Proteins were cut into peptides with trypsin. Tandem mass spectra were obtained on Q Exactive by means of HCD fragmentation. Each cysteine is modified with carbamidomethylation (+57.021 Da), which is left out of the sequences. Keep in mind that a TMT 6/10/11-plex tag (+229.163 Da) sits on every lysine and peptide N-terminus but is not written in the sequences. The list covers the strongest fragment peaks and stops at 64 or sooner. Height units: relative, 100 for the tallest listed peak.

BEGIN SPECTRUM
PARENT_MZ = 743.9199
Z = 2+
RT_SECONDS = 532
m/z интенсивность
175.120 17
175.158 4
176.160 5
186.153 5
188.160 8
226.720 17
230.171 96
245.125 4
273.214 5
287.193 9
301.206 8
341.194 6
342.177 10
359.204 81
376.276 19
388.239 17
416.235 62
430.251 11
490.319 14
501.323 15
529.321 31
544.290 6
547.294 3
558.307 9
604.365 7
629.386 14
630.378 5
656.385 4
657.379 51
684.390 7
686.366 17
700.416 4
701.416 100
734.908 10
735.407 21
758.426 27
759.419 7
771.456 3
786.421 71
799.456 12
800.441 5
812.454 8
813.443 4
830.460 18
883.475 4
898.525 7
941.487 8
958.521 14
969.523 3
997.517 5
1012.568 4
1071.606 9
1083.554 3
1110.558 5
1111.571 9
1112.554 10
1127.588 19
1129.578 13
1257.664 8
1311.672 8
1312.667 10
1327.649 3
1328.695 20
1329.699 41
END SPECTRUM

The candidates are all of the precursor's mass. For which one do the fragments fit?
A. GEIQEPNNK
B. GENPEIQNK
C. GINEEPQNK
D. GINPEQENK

Answer: A
Ion types: b and y; matched: 15 for A, 7 for B, 6 for C and 6 for D.

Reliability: 0.90
What each peak is: {"230.171": "cleaved tag", "287.193": "b1", "376.276": "y1", "388.239": "a2", "416.235": "b2", "490.319": "y2", "501.323": "a3", "529.321": "b3", "604.365": "y3", "629.386": "a4", "657.379": "b4", "684.390": "y4-NH3", "701.416": "y4", "734.908": "prec-H2O(2+)", "735.407": "prec-NH3(2+)", "758.426": "a5", "759.419": "a5 13C", "786.421": "b5", "812.454": "y5-H2O", "830.460": "y5", "883.475": "b6", "941.487": "y6-NH3", "958.521": "y6", "969.523": "a7", "997.517": "b7", "1071.606": "y7", "1083.554": "a8", "1111.571": "b8"}